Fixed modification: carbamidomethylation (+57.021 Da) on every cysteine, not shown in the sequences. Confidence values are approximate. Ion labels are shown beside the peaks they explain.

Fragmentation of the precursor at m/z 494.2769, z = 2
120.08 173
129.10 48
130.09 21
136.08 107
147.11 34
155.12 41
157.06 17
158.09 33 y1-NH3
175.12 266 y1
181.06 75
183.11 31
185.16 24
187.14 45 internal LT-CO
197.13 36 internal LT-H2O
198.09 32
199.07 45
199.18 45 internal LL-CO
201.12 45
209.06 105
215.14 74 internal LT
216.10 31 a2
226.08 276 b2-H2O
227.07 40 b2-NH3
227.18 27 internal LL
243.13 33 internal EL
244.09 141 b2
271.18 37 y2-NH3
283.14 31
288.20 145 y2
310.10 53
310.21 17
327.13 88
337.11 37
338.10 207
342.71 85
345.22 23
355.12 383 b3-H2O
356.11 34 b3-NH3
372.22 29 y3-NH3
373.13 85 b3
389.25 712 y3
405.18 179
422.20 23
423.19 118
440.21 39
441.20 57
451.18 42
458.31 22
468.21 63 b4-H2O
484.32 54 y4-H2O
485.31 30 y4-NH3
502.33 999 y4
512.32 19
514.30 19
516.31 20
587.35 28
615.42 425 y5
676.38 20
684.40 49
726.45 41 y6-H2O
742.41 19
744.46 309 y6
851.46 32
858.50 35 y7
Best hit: ENELLTLR
Probability: 0.99
Also possible: none in contention
Formula: C42H74N12O15
Mass error: -0.4 ppm
Explained intensity: 69%
Bond coverage: 7 of 7
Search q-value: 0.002
Order taken from the database: none

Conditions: Sample details: organism: human gut microbiota; material: fecal microbes (stool). Protease: trypsin. Run on Orbitrap Fusion, fragmented with HCD.